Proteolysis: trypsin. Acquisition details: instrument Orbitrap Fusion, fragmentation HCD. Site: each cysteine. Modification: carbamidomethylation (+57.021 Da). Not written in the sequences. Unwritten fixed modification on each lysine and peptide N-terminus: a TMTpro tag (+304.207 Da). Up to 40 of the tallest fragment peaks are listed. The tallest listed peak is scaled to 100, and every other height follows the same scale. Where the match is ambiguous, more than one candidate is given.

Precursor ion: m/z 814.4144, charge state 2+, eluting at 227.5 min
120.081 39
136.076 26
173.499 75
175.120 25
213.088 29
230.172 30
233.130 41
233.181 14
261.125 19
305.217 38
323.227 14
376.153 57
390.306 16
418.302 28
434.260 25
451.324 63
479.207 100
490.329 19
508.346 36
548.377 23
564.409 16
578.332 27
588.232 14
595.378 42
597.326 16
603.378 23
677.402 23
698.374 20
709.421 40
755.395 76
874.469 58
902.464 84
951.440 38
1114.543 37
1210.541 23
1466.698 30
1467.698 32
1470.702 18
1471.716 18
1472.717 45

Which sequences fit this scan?
LCVPLFDGSCR
Certainty: 99%

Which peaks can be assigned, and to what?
{"479.207": "y4", "120.081": "Imm-F", "305.217": "tag ion", "951.440": "y8", "418.302": "b1", "578.332": "b2", "175.120": "y1", "677.402": "b3", "1210.541": "y10", "390.306": "a1"}